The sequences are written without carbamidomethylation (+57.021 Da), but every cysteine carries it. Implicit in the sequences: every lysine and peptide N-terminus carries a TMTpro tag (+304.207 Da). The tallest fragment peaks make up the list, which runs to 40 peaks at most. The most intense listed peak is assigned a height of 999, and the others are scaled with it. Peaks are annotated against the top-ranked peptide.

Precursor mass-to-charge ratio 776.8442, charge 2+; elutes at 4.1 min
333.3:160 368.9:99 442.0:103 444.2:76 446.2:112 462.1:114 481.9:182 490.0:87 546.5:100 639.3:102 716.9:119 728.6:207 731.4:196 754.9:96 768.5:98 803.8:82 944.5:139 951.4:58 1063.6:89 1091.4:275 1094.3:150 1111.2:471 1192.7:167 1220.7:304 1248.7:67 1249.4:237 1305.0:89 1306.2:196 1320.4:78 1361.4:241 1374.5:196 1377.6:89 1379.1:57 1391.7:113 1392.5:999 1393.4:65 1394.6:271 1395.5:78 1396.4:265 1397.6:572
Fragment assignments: 333.3 y3+, 462.1 y4+, 951.4 y8+, 1111.2 y9+, 442.0 b1+, 731.4 b3+, 481.9 b5++, 1091.4 b6+, 546.5 b6++, 1220.7 b7+, 639.3 b8++, 444.2 y4-H2O+, 944.5 b5-H2O+
Match: HCECAEEGTR, probability 99%
PTMs: only the fixed ones
Elemental formula: C54[13C]7H98N18[15N]2O23S2
Monoisotopic mass: 1551.6731 Da
Precursor error: +0.5 ppm
Bond coverage: 7 of 9
Source protein: Cullin-associated NEDD8-dissociated protein 1 (Cand1, Q6ZQ38)
Location: 939-948
Species: Mus musculus
Order not shown by the fragments: C4-A5, T9-R10

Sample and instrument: Organism: Mus musculus. Experimental condition: material: liver; mixed channels: liver from 8 mouse strains (129S1/SvImJ, A/J, C57BL/6J, CAST/EiJ, NOD/ShiLtJ, NZO/HlLtJ, PWK/PhJ, WSB/EiJ). The protein sample was treated with trypsin for digestion. The peptide ions were fragmented by CID; the mass spectrometer was Orbitrap Eclipse. Fragments were measured at unit resolution, so match them within 0.5 m/z.